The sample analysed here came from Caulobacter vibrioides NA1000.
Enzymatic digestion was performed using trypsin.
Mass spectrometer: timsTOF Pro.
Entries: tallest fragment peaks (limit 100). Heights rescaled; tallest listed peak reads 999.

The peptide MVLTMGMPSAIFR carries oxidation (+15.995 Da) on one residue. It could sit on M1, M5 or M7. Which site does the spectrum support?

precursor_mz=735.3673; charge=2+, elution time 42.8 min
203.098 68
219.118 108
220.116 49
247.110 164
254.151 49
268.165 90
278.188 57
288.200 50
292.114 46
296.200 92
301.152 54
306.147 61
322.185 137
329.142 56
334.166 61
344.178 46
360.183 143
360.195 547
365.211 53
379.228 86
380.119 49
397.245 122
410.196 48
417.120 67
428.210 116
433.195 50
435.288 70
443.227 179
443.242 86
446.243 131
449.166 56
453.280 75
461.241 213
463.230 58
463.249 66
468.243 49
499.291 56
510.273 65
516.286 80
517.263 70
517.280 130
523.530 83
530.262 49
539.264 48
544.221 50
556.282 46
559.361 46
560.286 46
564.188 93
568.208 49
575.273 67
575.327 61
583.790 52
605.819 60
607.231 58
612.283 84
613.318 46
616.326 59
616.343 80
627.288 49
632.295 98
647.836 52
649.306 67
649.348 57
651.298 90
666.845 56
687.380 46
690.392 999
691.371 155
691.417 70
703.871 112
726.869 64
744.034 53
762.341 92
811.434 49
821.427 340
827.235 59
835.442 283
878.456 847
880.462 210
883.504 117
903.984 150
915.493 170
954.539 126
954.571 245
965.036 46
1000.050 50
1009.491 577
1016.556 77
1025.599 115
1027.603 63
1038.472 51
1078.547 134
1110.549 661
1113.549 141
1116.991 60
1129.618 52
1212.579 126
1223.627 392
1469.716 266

M1 is the site: M[Oxidation]VLTMGMPSAIFR. Agreement with b3 at 360.195, y9 at 1009.491 and y10 at 1110.549 is found for M1 but not for M5. M1, not M7, is consistent with y8 at 878.456, y9 at 1009.491 and y10 at 1110.549.

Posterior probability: 99%
Ions assigned: 322.185 is y2; 690.392 is y6; 821.427 is y7; 878.456 is y8; 1009.491 is y9; 1110.549 is y10; 1223.627 is y11; 247.110 is b2; 360.195 is b3; 461.241 is b4; 649.306 is b6; 575.327 is y5-18; 397.245 is b4-64; 443.227 is b4-18; 762.341 is b7-18; 219.118 is a2
Probably co-isolated: VVMAGKPFGQIYDLAVAEAAR, 3+, precursor 736.06. Ions: 616.343 is y6; 687.380 is y7; 915.493 is y9; 1078.547 is y10